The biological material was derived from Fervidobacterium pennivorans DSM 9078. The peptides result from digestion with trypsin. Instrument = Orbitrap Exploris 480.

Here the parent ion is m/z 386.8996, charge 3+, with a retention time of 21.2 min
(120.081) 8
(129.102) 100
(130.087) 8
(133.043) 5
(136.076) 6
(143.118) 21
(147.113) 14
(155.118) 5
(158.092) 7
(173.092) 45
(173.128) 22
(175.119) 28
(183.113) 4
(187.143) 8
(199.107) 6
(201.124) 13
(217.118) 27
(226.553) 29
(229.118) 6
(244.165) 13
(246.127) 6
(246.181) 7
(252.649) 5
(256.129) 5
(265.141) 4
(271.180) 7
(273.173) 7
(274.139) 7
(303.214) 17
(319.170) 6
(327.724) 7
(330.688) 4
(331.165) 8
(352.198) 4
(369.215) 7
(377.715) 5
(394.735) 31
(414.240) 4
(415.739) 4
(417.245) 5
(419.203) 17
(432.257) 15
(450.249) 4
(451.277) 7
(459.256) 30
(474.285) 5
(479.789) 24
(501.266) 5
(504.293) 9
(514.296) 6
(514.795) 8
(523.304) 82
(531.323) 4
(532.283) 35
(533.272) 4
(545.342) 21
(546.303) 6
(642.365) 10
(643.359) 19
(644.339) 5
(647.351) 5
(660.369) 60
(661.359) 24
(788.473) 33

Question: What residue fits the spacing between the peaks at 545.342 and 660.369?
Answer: A gap of 115.027 fits aspartate (D), residue mass 115.027.

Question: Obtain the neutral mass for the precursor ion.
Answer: Multiplying (m/z − 1.00728) by 3 gives a neutral mass of 1157.677 Da.

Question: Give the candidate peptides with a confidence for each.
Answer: LSGIKDIERK [confident, 99%]

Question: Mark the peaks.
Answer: 129.102 [y1-H2O]; 130.087 [y1-NH3]; 147.113 [y1]; 173.128 [a2]; 183.113 [b2-H2O]; 201.124 [b2]; 229.118 [int DI]; 273.173 [y4^2]; 303.214 [y2]; 330.688 [y5^2]; 394.735 [y6^2]; 432.257 [y3]; 451.277 [y7^2]; 479.789 [y8^2]; 514.296 [y9-H2O^2]; 514.795 [y9-NH3^2]; 523.304 [y9^2]; 545.342 [y4]; 660.369 [y5]

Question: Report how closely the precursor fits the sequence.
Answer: Calc. m/z 386.8996, error +0.1 ppm.

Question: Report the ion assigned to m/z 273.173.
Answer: For m/z 273.173, the assignment is y4^2: the last 4 residues (IERK), charge 2+.

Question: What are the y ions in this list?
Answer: y1, y2, y3, y4, y5, y6, y7, y8 and y9.

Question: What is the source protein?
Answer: Probable butyrate kinase (buk, H9UAE2), residues 142 to 151.